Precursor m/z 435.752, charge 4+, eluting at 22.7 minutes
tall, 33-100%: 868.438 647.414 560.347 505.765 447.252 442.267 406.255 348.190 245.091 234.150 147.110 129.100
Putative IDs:
#1 ALKEPARPM[Oxidation]VAIVGGSK 90%
Modifications: oxidation on M9 | Elemental formula: C76H134N22O22S | Theoretical neutral mass: 1738.9764 Da | Intensity explained: 44% | Backbone bonds with an ion: 4 of 16 | From protein: Phosphoglycerate kinase (pgk, Q8XD03) | Position in protein: 177-193 | Neutral mass: 1738.979 Da | Stretches of unproven order: A1-E4, P5-A11, G14-K17
Ions assigned: 348.190: y4+ | 447.252: y5+ | 560.347: y6+ | 442.267: b4+

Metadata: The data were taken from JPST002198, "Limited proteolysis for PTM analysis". Protein digestion was performed with trypsin. Spectra were acquired on TripleTOF 5600.